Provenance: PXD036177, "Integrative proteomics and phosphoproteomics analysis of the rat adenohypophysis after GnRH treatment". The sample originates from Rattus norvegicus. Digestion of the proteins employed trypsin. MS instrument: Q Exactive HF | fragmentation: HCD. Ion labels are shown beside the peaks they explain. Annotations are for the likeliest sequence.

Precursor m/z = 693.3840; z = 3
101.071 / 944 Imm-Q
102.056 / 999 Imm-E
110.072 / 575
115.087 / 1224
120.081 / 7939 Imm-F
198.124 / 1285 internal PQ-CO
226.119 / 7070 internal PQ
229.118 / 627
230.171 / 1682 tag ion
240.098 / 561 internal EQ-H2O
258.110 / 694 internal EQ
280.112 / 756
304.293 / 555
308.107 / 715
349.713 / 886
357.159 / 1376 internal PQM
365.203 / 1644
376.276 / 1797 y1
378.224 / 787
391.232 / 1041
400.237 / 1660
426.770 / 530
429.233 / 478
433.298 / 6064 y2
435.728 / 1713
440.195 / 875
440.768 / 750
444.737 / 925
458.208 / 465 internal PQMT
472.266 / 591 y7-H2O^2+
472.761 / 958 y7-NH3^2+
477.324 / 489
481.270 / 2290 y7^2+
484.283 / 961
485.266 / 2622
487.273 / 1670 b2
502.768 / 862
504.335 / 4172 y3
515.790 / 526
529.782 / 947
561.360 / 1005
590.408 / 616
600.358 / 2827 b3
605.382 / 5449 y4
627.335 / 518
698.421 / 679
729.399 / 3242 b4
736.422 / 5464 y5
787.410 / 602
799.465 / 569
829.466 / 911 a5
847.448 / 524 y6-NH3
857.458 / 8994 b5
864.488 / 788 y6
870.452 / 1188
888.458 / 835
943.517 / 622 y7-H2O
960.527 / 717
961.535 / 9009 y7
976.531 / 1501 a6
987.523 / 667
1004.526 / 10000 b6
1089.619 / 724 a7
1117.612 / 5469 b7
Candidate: (+229.16)-EQIEQFIPQMTAGK(+229.16)
Confidence: 0.99
Chemical formula: C87[13C]8H154N20[15N]2O27S | Calculated monoisotopic mass: 2077.1284 Da | Error: +0.9 ppm | Intensity explained: 76% | Cleavages seen: 12 of 13 | From protein: Long-chain specific acyl-CoA dehydrogenase, mitochondrial (Acadl, P15650)